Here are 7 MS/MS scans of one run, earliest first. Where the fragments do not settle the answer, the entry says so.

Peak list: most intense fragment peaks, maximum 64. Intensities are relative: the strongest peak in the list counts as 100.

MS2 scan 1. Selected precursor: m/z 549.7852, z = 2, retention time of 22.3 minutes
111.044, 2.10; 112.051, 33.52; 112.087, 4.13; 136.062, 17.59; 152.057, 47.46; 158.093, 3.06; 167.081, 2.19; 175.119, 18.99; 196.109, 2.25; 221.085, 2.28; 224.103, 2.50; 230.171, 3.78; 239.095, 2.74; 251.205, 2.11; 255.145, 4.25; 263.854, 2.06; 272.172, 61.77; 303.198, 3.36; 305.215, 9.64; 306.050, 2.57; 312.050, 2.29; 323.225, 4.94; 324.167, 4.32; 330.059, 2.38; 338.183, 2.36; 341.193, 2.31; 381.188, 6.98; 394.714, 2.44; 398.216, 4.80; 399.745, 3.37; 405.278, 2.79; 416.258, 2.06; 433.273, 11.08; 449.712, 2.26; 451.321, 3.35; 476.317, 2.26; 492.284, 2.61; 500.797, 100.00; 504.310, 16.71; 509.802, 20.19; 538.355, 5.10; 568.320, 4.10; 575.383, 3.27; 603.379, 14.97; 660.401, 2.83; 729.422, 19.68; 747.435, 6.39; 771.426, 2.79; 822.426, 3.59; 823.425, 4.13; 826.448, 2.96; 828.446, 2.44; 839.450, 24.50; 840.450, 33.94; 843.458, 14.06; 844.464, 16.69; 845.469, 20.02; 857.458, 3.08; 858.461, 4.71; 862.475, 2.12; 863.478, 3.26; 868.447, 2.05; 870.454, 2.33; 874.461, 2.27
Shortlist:
1. (+304.21)-QAVGS(+79.97)PR [almost certain]
Modifications: a TMTpro tag on the N-terminus and phosphorylation on S5
Protein: E3 ubiquitin-protein ligase SHPRH (SHPRH, Q149N8)
Assignments: 112.087: imm(R-NH3); 158.093: y(1)-NH3; 175.119: y(1); 255.145: y(2)-NH3; 272.172: y(2); 305.215: tag ion; 341.193: y(3)-H3PO4; 398.216: y(4)-H3PO4; 405.278: a(1); 433.273: b(1); 476.317: a(2); 500.797: p-H3PO4^2; 504.310: b(2); 568.320: y(6)-H3PO4; 575.383: a(3); 603.379: b(3); 660.401: b(4); 729.422: b(5)-H3PO4

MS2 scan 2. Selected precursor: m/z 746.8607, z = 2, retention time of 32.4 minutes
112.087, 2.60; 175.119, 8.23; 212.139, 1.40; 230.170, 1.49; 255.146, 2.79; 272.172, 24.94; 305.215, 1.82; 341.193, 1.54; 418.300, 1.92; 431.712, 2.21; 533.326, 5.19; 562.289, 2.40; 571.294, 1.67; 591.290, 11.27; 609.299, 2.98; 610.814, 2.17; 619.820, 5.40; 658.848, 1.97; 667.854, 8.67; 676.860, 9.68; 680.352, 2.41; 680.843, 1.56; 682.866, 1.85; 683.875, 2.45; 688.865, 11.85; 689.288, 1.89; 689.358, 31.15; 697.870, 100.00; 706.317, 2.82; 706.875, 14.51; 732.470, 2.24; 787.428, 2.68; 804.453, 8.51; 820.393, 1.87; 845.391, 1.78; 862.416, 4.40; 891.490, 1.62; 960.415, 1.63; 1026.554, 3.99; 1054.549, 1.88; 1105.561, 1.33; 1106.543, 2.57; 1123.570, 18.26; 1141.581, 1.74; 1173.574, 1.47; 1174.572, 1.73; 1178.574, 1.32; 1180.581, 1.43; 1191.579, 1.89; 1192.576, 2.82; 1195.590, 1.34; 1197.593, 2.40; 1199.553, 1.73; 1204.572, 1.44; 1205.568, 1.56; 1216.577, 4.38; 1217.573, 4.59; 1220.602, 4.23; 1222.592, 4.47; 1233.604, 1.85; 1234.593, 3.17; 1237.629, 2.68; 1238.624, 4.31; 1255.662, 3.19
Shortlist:
1. (+304.21)-IDRDSYS(+79.97)PR [almost certain]
Modifications: a TMTpro tag on the N-terminus and phosphorylation on S7
Protein: Protein SCAF11 (SCAF11, Q99590)
Assignments: 112.087: imm(R-NH3); 175.119: y(1); 255.146: y(2)-NH3; 272.172: y(2); 305.215: tag ion; 341.193: y(3)-H3PO4; 418.300: b(1); 431.712: y(7)-H3PO4^2; 533.326: b(2); 562.289: b(7)-H3PO4^2; 591.290: y(5)-H3PO4; 610.814: b(8)-H3PO4^2; 697.870: p-H3PO4^2; 706.317: y(6)-H3PO4; 787.428: b(4)-NH3; 804.453: b(4); 862.416: y(7)-H3PO4; 891.490: b(5); 1026.554: a(6); 1054.549: b(6); 1123.570: b(7)-H3PO4

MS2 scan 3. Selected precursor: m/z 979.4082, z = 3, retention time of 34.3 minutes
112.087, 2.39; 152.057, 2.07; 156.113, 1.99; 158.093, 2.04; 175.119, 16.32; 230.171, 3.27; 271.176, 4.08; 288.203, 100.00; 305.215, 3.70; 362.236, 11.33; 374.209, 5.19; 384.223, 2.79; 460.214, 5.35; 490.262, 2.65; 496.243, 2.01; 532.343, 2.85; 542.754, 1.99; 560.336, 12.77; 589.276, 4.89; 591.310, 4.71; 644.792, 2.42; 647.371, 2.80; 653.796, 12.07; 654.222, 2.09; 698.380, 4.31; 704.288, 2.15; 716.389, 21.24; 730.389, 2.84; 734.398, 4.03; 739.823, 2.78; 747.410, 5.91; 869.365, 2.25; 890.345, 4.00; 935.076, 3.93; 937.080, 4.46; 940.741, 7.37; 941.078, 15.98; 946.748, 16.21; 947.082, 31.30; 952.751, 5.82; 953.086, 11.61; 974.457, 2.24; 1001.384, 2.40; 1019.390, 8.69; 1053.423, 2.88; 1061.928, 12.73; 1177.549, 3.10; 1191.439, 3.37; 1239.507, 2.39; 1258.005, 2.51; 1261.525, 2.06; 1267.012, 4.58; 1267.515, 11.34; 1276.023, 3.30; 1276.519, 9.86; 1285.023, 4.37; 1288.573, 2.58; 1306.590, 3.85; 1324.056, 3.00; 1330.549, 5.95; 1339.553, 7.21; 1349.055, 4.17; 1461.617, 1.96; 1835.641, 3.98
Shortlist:
1. (+304.21)-GPTSS(+79.97)PC(+57.02)EEEGDEGEEDRTSDLR [almost certain]
Modifications: a TMTpro tag on the N-terminus, phosphorylation on S5 and carbamidomethylation on C7
Protein: Zinc finger CCCH domain-containing protein 18 (ZC3H18, Q86VM9)
Assignments: 112.087: imm(R-NH3); 158.093: y(1)-NH3; 175.119: y(1); 271.176: y(2)-NH3; 288.203: y(2); 305.215: tag ion; 362.236: b(1); 374.209: y(6)^2; 460.214: int. DRTS; 490.262: y(4); 496.243: y(8)^2; 532.343: a(3); 560.336: b(3); 589.276: y(10)^2; 591.310: y(5); 644.792: y(11)-H2O^2; 647.371: b(4); 653.796: y(11)^2; 716.389: b(5)-H3PO4; 730.389: y(6)-NH3; 739.823: y(13)^2; 747.410: y(6); 946.748: p-H3PO4^3; 947.082: p-H3PO4^3 isotope; 974.457: y(8)-NH3; 1061.928: y(18)^2; 1177.549: y(10); 1276.023: b(21)-H3PO4^2; 1288.573: y(11)-H2O; 1306.590: y(11); 1461.617: y(13)-NH3

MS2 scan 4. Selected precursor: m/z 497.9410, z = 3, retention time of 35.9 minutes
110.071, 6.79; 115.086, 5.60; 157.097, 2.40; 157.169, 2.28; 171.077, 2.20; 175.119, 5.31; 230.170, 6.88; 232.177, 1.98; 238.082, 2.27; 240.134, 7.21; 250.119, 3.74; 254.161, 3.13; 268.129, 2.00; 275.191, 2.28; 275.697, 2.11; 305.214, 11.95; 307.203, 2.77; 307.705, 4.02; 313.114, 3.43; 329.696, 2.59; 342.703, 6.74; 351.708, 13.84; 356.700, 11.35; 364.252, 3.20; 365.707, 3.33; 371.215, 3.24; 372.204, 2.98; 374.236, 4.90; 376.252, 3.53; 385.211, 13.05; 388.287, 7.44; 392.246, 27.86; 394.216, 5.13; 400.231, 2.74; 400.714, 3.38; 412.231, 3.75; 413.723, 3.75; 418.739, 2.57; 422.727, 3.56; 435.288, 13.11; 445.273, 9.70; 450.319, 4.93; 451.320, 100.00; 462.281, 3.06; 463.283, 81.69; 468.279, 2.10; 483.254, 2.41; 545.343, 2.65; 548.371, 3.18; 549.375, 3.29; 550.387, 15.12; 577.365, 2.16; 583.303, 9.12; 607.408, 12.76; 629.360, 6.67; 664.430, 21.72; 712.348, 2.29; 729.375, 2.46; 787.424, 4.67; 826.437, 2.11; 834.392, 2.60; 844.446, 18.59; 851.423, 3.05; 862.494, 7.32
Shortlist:
1. (+304.21)-SAPS(+79.97)TGGVK(+304.21) [highly likely]
Modifications: a TMTpro tag on the N-terminus, phosphorylation on S4 and a TMTpro tag on K9
Protein: Histone H3.3 (H3-3A, P84243)
Assignments: 157.097: int. GV; 275.697: y(2)^2; 305.214: tag ion; 364.252: a(1); 374.236: y(5)-H2O^2; 392.246: b(1); 435.288: a(2); 445.273: b(2)-H2O; 451.320: y(1); 463.283: b(2); 550.387: y(2); 607.408: y(3); 629.360: b(4)-H3PO4; 664.430: y(4); 787.424: b(6)-H3PO4; 844.446: b(7)-H3PO4

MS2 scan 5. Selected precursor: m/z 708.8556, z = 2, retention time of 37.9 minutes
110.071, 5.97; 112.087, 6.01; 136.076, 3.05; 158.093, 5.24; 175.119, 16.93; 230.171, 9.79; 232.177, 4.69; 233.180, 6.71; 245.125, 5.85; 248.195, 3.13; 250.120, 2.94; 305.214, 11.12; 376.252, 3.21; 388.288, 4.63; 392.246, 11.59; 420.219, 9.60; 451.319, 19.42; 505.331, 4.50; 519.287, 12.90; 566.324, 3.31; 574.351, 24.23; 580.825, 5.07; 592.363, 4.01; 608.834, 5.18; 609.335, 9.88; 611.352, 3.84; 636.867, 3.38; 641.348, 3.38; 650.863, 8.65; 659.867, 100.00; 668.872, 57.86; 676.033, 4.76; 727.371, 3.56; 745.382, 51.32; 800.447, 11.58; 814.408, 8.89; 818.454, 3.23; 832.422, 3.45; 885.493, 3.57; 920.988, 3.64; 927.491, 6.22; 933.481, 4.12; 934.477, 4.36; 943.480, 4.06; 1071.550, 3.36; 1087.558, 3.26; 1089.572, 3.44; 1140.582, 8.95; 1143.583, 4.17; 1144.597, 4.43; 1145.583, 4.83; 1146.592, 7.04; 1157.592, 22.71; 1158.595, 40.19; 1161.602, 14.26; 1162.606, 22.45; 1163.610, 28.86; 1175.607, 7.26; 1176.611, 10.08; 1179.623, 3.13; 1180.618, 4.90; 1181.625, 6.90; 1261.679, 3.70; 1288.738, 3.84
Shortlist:
1. (+304.21)-SIS(+79.97)PEVSASR [almost certain]
Modifications: a TMTpro tag on the N-terminus and phosphorylation on S3
Protein: Little elongation complex subunit 1 (ICE1, Q9Y2F5)
Assignments: 112.087: imm(R-NH3); 158.093: y(1)-NH3; 175.119: y(1); 245.125: y(2)-NH3; 305.214: tag ion; 392.246: b(1); 420.219: y(4); 505.331: b(2); 519.287: y(5); 574.351: b(3)-H3PO4; 659.867: p-H3PO4^2; 727.371: y(7)-H2O; 745.382: y(7); 800.447: b(5)-H3PO4; 814.408: y(8)-H3PO4; 927.491: y(9)-H3PO4

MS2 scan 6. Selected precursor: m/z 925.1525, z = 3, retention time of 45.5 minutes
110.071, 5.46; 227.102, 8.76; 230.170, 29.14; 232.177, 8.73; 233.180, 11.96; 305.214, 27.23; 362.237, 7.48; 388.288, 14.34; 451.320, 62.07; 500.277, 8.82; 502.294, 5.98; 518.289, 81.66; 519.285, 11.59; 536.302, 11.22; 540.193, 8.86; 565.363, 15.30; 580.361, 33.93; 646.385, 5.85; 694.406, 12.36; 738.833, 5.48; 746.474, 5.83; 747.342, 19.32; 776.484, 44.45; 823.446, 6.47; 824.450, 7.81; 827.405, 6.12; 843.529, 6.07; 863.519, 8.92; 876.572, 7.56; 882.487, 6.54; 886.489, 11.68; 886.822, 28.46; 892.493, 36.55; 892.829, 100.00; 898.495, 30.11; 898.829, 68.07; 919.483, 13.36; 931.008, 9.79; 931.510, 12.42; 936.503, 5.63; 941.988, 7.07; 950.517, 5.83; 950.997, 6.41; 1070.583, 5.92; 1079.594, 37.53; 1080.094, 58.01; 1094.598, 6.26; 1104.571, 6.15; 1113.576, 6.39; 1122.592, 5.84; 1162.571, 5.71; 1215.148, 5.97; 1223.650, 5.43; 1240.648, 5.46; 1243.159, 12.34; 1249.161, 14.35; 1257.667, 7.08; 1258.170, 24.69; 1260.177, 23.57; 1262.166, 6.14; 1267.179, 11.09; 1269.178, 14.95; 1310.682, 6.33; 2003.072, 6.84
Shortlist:
1. (+304.21)-GSS(+79.97)PSIRPIQGSQGSSSPVEK(+304.21) [more likely than not]
2. (+304.21)-GSSPS(+79.97)IRPIQGSQGSSSPVEK(+304.21) [less likely]
These differ only in where the modification sits.
Assignments, assuming the first: 305.214: tag ion; 362.237: b(1); 451.320: y(1); 518.289: b(3)-H3PO4; 580.361: y(2); 776.484: y(4); 863.519: y(5); 892.493: p-H3PO4^3; 892.829: p-H3PO4^3 isotope; 919.483: p-NH3^3; 931.008: y(15)^2; 931.510: y(15)^2 isotope; 1070.583: y(18)-H2O^2; 1079.594: y(18)^2; 1080.094: y(18)^2 isotope; 1094.598: y(8)

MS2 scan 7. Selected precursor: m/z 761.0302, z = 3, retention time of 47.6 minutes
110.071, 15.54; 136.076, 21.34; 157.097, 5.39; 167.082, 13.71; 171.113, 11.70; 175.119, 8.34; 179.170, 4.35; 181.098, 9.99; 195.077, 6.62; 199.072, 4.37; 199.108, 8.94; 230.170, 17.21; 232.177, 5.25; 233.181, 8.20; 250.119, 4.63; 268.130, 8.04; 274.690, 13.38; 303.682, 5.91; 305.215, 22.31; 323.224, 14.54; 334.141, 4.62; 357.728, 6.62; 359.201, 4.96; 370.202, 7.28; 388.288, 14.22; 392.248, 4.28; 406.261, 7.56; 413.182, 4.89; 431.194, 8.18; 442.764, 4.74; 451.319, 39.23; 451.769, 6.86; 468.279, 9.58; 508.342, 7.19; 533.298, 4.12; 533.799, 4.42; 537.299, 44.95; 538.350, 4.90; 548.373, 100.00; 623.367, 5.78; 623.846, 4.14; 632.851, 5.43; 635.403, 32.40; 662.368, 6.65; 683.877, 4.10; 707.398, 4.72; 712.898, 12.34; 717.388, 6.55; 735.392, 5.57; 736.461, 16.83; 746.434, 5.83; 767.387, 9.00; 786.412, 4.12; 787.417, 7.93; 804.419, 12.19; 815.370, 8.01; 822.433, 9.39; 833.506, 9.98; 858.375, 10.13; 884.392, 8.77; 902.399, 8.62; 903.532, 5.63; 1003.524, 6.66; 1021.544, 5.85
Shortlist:
1. (+304.21)-YS(+79.97)PTSPTYS(+79.97)PTSPK(+304.21) [highly likely]
Modifications: a TMTpro tag on the N-terminus, phosphorylation on S2, phosphorylation on S9 and a TMTpro tag on K14
Protein: DNA-directed RNA polymerase II subunit RPB1 (POLR2A, P24928)
Assignments: 136.076: imm(Y); 171.113: int. PT-CO; 181.098: int. PT-H2O; 199.108: int. PT; 274.690: y(2)^2; 305.215: tag ion; 451.319: y(1); 451.769: y(6)-H3PO4^2; 468.279: b(1); 533.298: y(7)-H3PO4^2; 533.799: y(7)-H3PO4^2 isotope; 537.299: b(2)-H3PO4; 548.373: y(2); 635.403: y(3); 815.370: b(4)-H2O; 822.433: b(5)-H3PO4; 833.506: y(5); 902.399: b(5)-H2O

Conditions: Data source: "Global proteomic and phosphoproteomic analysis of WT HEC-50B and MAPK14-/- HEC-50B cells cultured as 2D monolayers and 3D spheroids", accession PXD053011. Derived from Homo sapiens. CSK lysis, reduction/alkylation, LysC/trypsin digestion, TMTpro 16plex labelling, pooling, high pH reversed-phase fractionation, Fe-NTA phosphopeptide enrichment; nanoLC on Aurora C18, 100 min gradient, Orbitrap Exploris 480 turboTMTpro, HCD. The sample: strain: HEC-50B; material: cells; time: 12 days culture; extract: phosphopeptides (Fe-NTA enrichment); mixed conditions: wild type and MAPK14 knockout, 2D monolayer and 3D spheroid; fraction: 1. Protease used: trypsin. The mass spectrometer used was Orbitrap Exploris 480, with HCD as the fragmentation method.